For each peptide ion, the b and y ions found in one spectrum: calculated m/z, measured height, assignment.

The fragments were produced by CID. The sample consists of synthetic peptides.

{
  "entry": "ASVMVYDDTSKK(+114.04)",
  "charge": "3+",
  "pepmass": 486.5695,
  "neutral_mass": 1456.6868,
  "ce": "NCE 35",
  "moz": [159.0764, 258.1448, 261.1557, 289.1689, 346.6823, 389.1853, 404.1958, 476.2827, 577.3304, 599.2764, 600.7819, 650.3161, 651.3171, 692.3574, 693.8321, 807.3843, 970.4476],
  "rel_int": [0.050, 0.070, 0.050, 0.030, 0.030, 0.130, 0.060, 0.170, 0.070, 0.010, 1.000, 0.410, 0.310, 0.130, 0.060, 0.070, 0.040],
  "ann": ["b2", "b3", "y1", "y4^2", "y5^2", "b4", "y6^2", "y3", "y4", "b11^2", "y9^2", "y10^2", "b6", "y5", "y11^2", "y6", "y7"]
}

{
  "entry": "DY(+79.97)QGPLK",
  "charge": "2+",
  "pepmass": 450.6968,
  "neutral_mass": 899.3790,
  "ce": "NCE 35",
  "moz": [147.1128, 260.1969, 357.2496, 359.0639, 393.1833, 414.2711, 487.1225, 542.3297, 544.1439, 641.1967, 754.2808, 785.3593],
  "rel_int": [0.170, 0.030, 0.220, 0.860, 0.100, 1.000, 0.250, 0.740, 0.130, 0.010, 0.230, 0.010],
  "ann": ["y1", "y2", "y3", "b2", "y6^2", "y4", "b3", "y5", "b4", "b5", "b6", "y6"]
}

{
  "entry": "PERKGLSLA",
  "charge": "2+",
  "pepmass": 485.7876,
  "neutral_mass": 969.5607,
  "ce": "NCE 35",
  "moz": [203.1390, 227.1026, 341.2057, 372.7400, 383.2037, 384.7218, 437.2613, 441.2638, 511.2987, 568.3202, 588.3715, 681.4042, 744.4727, 768.4363],
  "rel_int": [0.030, 0.070, 0.080, 0.110, 0.040, 0.100, 0.010, 1.000, 0.050, 0.020, 0.020, 0.170, 0.100, 0.040],
  "ann": ["y2", "b2", "b6^2", "y7^2", "b3", "b7^2", "y8^2", "b8^2", "b4", "b5", "y6", "b6", "y7", "b7"]
}

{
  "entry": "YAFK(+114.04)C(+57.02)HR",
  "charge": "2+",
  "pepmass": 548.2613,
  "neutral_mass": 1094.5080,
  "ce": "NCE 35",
  "moz": [175.1190, 235.1077, 312.1779, 312.6606, 357.6768, 382.1761, 431.2111, 461.2054, 466.7296, 472.2085, 624.3140, 714.3464, 784.3447, 861.4148, 921.4036, 932.4519],
  "rel_int": [0.070, 0.070, 0.080, 0.010, 0.060, 0.030, 1.000, 0.020, 0.280, 0.300, 0.070, 0.210, 0.030, 0.180, 0.090, 0.020],
  "ann": ["y1", "b2", "y2", "b4^2", "y4^2", "b3", "y5^2", "b6^2", "y6^2", "y3", "b4", "y4", "b5", "y5", "b6", "y6"]
}

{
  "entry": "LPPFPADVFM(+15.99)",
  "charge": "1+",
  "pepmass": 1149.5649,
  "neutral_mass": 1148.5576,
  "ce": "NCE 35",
  "moz": [412.1901, 455.2653, 527.2170, 552.3181, 623.3552, 695.3069, 738.3821, 837.4505, 842.3753, 939.4280, 984.5189, 1036.4808],
  "rel_int": [0.010, 0.060, 0.030, 0.030, 0.110, 0.970, 0.380, 1.000, 0.030, 0.980, 0.910, 0.740],
  "ann": ["y3", "b4", "y4", "b5", "b6", "y6", "b7", "b8", "y7", "y8", "b9", "y9"]
}

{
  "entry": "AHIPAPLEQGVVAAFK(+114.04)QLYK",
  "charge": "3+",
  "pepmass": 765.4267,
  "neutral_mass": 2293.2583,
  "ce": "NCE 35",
  "moz": [276.1630, 310.1761, 322.1874, 423.2602, 470.7662, 479.2613, 490.2773, 506.2847, 507.7720, 541.8033, 551.3188, 557.3062, 587.3300, 591.3375, 606.8404, 640.8717, 642.3589, 669.3824, 677.8775, 700.4141, 733.4117, 751.4117, 793.4567, 797.9330, 829.4567, 854.4750, 872.4807, 903.0015, 936.5099, 938.5200, 940.5251, 957.5153, 987.0464, 993.0520, 1011.5622, 1014.5367, 1043.5884, 1074.5836, 1082.5994, 1113.6051, 1181.6677, 1212.6736, 1283.7107, 1337.7576, 1354.7478, 1465.8162],
  "rel_int": [0.010, 0.070, 0.500, 0.030, 0.030, 0.010, 0.030, 0.020, 0.070, 0.030, 0.080, 0.110, 0.010, 0.040, 0.090, 0.020, 0.130, 0.070, 0.060, 0.050, 0.030, 0.050, 0.090, 0.020, 0.030, 0.010, 0.040, 0.150, 0.040, 0.050, 0.120, 0.020, 1.000, 0.070, 0.120, 0.040, 0.260, 0.160, 0.130, 0.050, 0.090, 0.040, 0.020, 0.020, 0.010, 0.010],
  "ann": ["y4^2", "y2", "b3", "y3", "y6^2", "b9^2", "b5", "y7^2", "b10^2", "y8^2", "y4", "b11^2", "b6", "y9^2", "b12^2", "y10^2", "b13^2", "y11^2", "b14^2", "b7", "y12^2", "b15^2", "y5", "y13^2", "b8", "y14^2", "b16^2", "y15^2", "b17^2", "y16^2", "y6", "b9", "y17^2", "b18^2", "y7", "b10", "y18^2", "b19^2", "y8", "b11", "y9", "b12", "b13", "y11", "b14", "y12"]
}